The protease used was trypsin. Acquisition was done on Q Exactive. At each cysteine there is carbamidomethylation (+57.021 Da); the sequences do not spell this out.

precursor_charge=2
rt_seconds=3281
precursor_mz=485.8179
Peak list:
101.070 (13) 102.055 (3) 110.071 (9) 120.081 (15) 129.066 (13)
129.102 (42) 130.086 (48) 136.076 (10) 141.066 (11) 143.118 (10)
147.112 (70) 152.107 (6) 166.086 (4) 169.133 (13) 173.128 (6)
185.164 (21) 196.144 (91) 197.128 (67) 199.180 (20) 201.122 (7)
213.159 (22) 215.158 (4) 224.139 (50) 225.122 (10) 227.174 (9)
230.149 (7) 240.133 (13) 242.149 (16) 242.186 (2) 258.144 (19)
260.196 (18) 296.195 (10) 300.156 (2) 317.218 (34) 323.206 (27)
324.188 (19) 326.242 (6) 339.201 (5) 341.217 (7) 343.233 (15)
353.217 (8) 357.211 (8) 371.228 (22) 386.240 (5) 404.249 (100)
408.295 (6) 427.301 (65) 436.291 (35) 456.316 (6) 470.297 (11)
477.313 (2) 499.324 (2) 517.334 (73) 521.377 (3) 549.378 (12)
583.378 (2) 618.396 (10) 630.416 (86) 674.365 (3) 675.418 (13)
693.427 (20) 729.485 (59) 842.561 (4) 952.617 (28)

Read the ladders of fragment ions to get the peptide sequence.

With m/z 485.8179 and charge 2+, the precursor has a neutral mass of 969.621 Da.

y series, read from the C-terminus, starting from water plus a proton (19.018):
y1 147.112: +128.094 = K
y2 260.196: +113.084 = L/I
y3 317.218: +57.022 = G
y4 404.249: +87.031 = S
y5 517.334: +113.085 = L/I
y6 630.416: +113.082 = L/I
y7 729.485: +99.069 = V
y8 842.561: +113.076 = L/I
Subtracting the last y ion from MH+: 128.07 = Q

The b series is read from the N-terminus and starts from a proton (1.007):
b2 242.149: +241.142 = maybe L/I + Q; order not shown
b3 341.217: +99.068 = V

The matching sequence is QLVLISGIK, which has a calculated mass of 969.622 Da. The ladders do not distinguish L from I.

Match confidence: 99%
Ions assigned:
  147.112 y1
  260.196 y2
  317.218 y3
  404.249 y4
  517.334 y5
  630.416 y6
  729.485 y7
  842.561 y8
  242.149 b2
  341.217 b3
  129.102 y1-H2O
  130.086 y1-NH3
  242.186 y2-H2O
  386.240 y4-H2O
  499.324 y5-H2O
  224.139 b2-H2O
  225.122 b2-NH3
  323.206 b3-H2O
  324.188 b3-NH3
  436.291 b4-H2O
  549.378 b5-H2O
  693.427 b7-H2O
  101.070 a1
  173.128 internal-IS-CO
  185.164 internal-LV-CO
  199.180 internal-LI-CO
  201.122 internal-IS
  213.159 internal-LV
  227.174 internal-LI
  240.133 internal-ISG-H2O
  258.144 internal-ISG
  326.242 internal-LVL
  371.228 internal-LISG